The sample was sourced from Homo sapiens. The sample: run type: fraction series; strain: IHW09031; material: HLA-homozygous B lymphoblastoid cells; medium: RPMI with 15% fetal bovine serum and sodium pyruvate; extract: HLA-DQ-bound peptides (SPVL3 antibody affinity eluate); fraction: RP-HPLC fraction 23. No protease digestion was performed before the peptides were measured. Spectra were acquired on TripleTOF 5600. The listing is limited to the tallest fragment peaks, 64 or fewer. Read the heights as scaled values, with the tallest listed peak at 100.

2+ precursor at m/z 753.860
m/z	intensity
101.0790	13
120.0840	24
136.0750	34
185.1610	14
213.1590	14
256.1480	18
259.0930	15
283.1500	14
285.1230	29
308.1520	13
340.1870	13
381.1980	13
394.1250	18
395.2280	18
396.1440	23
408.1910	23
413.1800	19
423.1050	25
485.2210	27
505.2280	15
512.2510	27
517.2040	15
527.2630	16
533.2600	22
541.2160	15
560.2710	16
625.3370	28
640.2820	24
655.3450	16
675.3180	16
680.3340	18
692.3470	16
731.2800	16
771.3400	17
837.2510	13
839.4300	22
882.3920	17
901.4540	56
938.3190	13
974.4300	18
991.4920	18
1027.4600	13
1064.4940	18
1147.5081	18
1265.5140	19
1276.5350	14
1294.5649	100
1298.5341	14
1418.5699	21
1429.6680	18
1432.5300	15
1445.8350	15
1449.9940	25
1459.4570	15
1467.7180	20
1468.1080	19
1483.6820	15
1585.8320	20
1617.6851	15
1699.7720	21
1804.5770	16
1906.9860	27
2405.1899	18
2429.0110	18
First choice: LVDDYFELVQHE (prob. 99%)
Mods: none | Chemical formula: C69H99N15O23 | Calculated monoisotopic mass: 1505.7038 Da | Intensity explained: 32% | Backbone bonds with an ion: 8 of 11 | Organism: Homo sapiens | Residues whose order the peaks leave open: L1-V2, F6-E7
Peaks accounted for:
- y10, 1294.56
- y7, 901.45
- immonium Y, 136.08
- y2, 285.12
- y5, 625.34
- y4, 512.25
- y3-NH3, 396.14
- y3, 413.18
- internal DDY, 394.13
- y8, 1064.49
- b11++, 680.33
- b7, 882.39
- y10-H2O, 1276.54
- b2, 213.16